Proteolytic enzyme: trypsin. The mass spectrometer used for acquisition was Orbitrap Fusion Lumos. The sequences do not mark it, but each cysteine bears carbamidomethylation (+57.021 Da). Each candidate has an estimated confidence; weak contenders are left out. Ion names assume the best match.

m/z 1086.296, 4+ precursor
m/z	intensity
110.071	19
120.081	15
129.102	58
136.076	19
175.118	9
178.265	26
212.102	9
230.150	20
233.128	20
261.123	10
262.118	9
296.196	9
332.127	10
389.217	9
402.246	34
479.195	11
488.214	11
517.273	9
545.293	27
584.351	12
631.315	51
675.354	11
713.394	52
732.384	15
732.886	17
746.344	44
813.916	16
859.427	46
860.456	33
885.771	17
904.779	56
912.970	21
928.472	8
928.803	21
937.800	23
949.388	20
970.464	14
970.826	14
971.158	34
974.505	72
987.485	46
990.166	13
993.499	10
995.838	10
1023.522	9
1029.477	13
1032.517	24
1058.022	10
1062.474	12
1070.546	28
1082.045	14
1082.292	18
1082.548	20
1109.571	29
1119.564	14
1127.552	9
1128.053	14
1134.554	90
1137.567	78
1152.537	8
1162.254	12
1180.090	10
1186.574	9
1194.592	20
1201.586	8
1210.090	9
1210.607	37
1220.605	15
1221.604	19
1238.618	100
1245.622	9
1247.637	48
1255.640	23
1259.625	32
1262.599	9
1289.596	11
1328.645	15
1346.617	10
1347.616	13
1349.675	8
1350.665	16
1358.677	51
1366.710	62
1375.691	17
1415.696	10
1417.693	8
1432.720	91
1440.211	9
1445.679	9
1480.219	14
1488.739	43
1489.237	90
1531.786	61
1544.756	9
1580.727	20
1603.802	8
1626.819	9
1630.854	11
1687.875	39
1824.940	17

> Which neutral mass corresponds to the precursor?
The expression (m/z − 1.00728) × 4 evaluates to 4341.155 Da.

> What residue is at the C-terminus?
R, that is, arginine.

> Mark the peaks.
ion	m/z
b10	1238.62
y12	1432.72
y26++ iso1	1489.24
y9	1134.55
b9	1137.57
b8	974.51
b11	1366.71
y13	1531.79
b23+++	904.78
b6	713.39
y5	631.32
y24++	1358.68
y10	1247.64
y8	987.49
y7	859.43
y6	746.34
y26++	1488.74
y15	1687.88
y31+++	1210.61
b25+++ iso1	971.16
y3	402.25
b7	860.46
b21++	1259.63
a9	1109.57
y19-H2O++	1070.55
b27+++	1032.52
b24+++	937.80
y16++	912.97
internal-PY-CO	233.13
prec-NH3++++ iso2	1082.55
internal-TK	230.15
Imm-Y	136.08
Imm-H	110.07
b10-H2O iso1	1221.60
prec-NH3++++ iso1	1082.29
b22+++	885.77
b12++ iso1	732.89
y16	1824.94
y11	1375.69
b13++	813.92
b10-H2O	1220.61
b2-NH3++	120.08
b12++	732.38
prec-NH3++++	1082.05
b25+++	970.83
b9-H2O	1119.56
b19-H2O++ iso1	1128.05
y26-NH3++	1480.22
y8-NH3	970.46
b5	584.35
internal-PNFE	488.21
y14	1630.85
internal-PY	261.12
y12-NH3	1415.70
internal-PN	212.10
b19-H2O++	1127.55
internal-FN	262.12
b13	1626.82
b20++	1210.09
y1	175.12
internal-KPY	389.22
y4	517.27
y25++	1440.21
b20-NH3++	1201.59
b11-NH3	1349.68

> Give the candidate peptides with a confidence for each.
- RVTNLEFNYTKPYPNFEASFVHGVVGQLFQIDNDNIR - 0.99